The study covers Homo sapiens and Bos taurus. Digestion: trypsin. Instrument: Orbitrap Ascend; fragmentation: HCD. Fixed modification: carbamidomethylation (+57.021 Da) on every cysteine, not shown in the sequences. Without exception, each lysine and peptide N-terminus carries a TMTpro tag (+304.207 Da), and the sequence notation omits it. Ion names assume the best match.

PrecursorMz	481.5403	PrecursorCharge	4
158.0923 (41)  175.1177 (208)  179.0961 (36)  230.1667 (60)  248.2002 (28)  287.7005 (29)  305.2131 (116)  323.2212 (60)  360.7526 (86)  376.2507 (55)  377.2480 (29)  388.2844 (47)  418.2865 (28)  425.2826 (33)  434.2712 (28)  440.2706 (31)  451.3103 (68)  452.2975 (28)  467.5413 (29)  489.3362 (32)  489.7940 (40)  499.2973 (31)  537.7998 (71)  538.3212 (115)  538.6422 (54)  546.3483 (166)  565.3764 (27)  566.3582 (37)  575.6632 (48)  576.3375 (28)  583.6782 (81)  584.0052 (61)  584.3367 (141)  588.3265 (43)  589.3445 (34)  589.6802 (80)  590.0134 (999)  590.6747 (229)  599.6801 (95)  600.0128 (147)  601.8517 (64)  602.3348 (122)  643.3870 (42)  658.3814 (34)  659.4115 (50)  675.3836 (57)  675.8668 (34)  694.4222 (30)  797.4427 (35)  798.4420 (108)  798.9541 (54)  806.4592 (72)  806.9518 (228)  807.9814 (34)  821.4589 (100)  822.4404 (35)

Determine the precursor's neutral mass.
1922.132 Da, calculated as (m/z − 1.00728) × 4.

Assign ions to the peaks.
{"y(1)+ +R": 175.1177, "y(3)++ +LK": 360.7526, "y(4)++ +E": 425.2826, "y(5)++ +E": 489.7940, "y(6)++ +I": 546.3483, "y(8)++ +EE": 675.3836, "b(2)++ +LR": 287.7005, "b(6)++": 537.7998, "b(7)++ +E": 602.3348, "b(9)+++ +LK": 583.6782, "y(1)-NH3+": 158.0923, "y(7)-H2O++": 601.8517, "tag ion": 305.2131}

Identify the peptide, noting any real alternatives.
1) LREEIEELKR: very high

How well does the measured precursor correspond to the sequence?
theoretical_mz=481.5434; error=-6.5 ppm.

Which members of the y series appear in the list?
y1, y3, y4, y5, y6 and y8.